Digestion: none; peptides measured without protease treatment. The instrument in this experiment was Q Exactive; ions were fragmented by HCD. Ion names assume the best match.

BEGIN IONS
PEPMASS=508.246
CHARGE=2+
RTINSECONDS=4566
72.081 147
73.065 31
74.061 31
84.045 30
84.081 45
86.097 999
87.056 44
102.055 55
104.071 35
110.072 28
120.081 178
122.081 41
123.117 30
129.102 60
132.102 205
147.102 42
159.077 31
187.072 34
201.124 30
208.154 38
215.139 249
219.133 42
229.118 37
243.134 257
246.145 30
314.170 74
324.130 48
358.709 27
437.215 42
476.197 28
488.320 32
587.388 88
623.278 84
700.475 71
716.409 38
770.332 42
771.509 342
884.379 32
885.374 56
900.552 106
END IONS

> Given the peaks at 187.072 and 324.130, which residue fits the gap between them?
A residue mass of 137.059, that of histidine (H), matches the observed gap of 137.058.

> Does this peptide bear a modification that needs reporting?
Negative.

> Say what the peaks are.
132.102,y1 +L
246.145,y2 +N
187.072,b2 +GE
324.130,b3 +H
437.215,b4 +L
623.278,b6 +GE
229.118,y2-NH3
159.077,a2
84.045,imm. E-H2O
86.097,imm. L/I
87.056,imm. N
102.055,imm. E
110.072,imm. H
120.081,imm. F

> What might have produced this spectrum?
- GEHLGEFNL (very strong)
Likely also present: IEALVRTVL, 2+, precursor 507.32. Ions: b2 243.134, b3 314.170, y4 488.320, y5 587.388, y6 700.475, y7 771.509, y8 900.552